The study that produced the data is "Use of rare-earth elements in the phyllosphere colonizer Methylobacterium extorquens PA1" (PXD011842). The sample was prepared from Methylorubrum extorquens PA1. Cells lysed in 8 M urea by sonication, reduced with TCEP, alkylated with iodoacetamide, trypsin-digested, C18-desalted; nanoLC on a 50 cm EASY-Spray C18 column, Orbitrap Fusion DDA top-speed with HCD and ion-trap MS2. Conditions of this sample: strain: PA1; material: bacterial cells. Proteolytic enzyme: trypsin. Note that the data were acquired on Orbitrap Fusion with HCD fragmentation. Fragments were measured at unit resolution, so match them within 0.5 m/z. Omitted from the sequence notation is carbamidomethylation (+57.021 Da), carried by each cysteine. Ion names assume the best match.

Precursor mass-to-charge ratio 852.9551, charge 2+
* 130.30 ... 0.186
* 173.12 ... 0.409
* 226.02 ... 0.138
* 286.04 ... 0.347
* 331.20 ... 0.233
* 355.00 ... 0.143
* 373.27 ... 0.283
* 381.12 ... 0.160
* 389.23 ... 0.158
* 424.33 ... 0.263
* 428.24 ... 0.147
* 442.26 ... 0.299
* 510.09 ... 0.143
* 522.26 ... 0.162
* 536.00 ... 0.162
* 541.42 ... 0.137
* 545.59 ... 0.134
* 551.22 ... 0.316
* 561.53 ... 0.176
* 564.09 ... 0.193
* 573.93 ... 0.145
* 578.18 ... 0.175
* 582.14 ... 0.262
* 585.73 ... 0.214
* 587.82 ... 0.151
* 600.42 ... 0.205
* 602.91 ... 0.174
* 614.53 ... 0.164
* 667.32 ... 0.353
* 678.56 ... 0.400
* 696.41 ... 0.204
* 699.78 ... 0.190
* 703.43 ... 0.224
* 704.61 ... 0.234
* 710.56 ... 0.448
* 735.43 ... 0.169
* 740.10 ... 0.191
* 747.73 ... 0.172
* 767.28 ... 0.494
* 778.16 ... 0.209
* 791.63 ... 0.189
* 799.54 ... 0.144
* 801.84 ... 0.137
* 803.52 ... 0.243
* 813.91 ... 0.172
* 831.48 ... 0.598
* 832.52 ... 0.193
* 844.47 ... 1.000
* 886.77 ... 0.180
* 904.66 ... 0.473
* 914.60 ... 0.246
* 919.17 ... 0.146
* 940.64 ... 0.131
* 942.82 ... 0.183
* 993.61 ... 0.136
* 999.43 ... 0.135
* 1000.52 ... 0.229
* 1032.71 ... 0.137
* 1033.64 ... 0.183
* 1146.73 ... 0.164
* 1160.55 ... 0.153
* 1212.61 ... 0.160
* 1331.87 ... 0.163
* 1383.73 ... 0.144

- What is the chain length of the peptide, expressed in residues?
  Length: 15 residues.

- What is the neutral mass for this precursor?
  1703.896 Da, calculated as (m/z − 1.00728) × 2.

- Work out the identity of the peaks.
  767.28 (y14++) | 904.66 (y8+) | 710.56 (y13++) | 173.12 (b1+) | 667.32 (y12++) | 286.04 (b2+) | 442.26 (b4-H2O+ or y4-H2O+) | 373.27 (b3+) | 914.60 (b8+) | 331.20 (y3+) | 791.63 (y7+) | 561.53 (y5+) | 1146.73 (y10+) | 573.93 (y10++) | 541.42 (b5-H2O+) | 1032.71 (y9+)

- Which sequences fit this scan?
  (carb)-EISSVNKITETEALK, 90%

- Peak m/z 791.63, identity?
  Peak m/z 791.63 -> y7+: the last 7 residues (TETEALK), charge 1+.